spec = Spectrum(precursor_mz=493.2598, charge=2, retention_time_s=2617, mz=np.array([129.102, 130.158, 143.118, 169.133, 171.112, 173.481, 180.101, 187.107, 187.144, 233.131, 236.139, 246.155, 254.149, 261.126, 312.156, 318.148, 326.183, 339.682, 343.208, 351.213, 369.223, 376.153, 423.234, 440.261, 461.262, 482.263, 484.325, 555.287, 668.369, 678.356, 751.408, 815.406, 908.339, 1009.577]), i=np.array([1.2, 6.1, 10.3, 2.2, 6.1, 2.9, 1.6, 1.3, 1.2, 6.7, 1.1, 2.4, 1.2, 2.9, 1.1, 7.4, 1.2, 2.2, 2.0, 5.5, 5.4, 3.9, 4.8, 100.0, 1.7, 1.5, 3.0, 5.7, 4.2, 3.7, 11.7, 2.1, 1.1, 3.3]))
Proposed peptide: VSMIDPPRA (almost certain, 99%)
Chemical formula: C42H72N12O13S; Calculated mass: 984.5063 Da; Intensity explained: 61%; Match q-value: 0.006; Organism: Homo sapiens; Residues whose order the peaks leave open: V1-S2, R8-A9
Fragment ions: 187.107 b2, 246.155 y2, 318.148 b3, 326.183 y3-NH3, 343.208 y3, 351.213 int. PPR, 423.234 y4-NH3, 440.261 y4, 555.287 y5, 668.369 y6

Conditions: Taxon: Homo sapiens. Recorded for this sample: run type: fraction series; strain: SK-N-MC expressing HLA-A*02:01; material: cells; health: Ewing sarcoma; treatment: untreated; extract: HLA class I peptides (bb7.2 immunoprecipitation); fraction: 8. Protease: none. Instrument of acquisition: Orbitrap Fusion.